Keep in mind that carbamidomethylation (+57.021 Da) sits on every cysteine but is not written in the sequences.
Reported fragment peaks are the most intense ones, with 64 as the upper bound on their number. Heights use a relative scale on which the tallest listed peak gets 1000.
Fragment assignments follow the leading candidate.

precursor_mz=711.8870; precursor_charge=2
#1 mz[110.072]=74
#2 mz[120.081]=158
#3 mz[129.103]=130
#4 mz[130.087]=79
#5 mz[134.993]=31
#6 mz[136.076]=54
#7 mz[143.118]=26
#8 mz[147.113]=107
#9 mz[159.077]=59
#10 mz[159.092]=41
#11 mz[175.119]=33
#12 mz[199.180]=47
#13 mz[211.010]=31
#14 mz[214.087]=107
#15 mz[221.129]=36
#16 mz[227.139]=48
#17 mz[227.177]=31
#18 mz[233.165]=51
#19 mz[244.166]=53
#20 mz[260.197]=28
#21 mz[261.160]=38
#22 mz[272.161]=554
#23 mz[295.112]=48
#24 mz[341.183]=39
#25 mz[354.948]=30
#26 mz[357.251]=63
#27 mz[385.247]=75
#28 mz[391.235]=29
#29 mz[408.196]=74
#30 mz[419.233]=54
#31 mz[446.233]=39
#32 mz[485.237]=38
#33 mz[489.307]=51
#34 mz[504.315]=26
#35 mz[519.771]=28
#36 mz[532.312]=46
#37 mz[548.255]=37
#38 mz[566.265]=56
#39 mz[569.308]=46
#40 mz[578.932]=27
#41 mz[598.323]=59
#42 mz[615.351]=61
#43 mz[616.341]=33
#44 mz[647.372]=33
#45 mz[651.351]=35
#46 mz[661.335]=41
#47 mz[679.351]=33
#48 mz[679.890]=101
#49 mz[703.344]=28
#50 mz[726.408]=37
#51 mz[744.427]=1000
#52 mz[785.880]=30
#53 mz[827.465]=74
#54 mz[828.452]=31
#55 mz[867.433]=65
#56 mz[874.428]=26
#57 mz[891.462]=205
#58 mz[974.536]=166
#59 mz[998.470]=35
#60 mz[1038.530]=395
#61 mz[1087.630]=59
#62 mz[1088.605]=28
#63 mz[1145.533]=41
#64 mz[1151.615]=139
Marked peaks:
147.113	y1
260.197	y2
489.307	y4
647.372	y6
744.427	y7
891.462	y8
446.233	y8++
1038.530	y9
519.771	y9++
1151.615	y10
159.077	b2
272.161	b3
385.247	b4
532.312	b5
679.351	b6
129.103	y1-H2O
130.087	y1-NH3
827.465	y8-CH4SO
874.428	y8-NH3
974.536	y9-CH4SO
615.351	b6-CH4SO
661.335	b6-H2O
244.166	a3
357.251	a4
504.315	a5
651.351	a6
679.890	precursor-CH4SO++
199.180	II-CO internal
227.177	II internal
233.165	IF-CO internal
261.160	IF internal
295.112	FM[+15.9949] internal
408.196	IFM[+15.9949] internal
485.237	PGTTQ internal
598.323	PGTTQL internal
120.081	F immonium
Proposed sequence: TGIIFM[+15.9949]PGTTQLK (confidence 99%)
Modified residues: oxidation on M6
Formula: C64H107N15O19S
Calculated monoisotopic mass: 1421.7588 Da
Precursor mass error: +0.4 ppm
Bond coverage: 9 of 12
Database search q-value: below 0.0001
Protein: Acyl-coenzyme A synthetase ACSM1, mitochondrial (Acsm1, Q91VA0)
Position in protein: 130-142
Neutral mass: 1421.759 Da
Residues whose order the peaks leave open: T1-G2, G8-T9, T10-Q11

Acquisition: Sampled organism(s): Mus musculus. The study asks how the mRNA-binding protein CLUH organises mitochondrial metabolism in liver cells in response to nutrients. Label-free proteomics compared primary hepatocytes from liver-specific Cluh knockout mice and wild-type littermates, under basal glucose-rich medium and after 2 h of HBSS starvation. Conditions of this sample: material: primary hepatocytes; genotype: liver-specific Cluh knockout. Protease: trypsin. Fragment spectra were generated by HCD and measured on Q Exactive.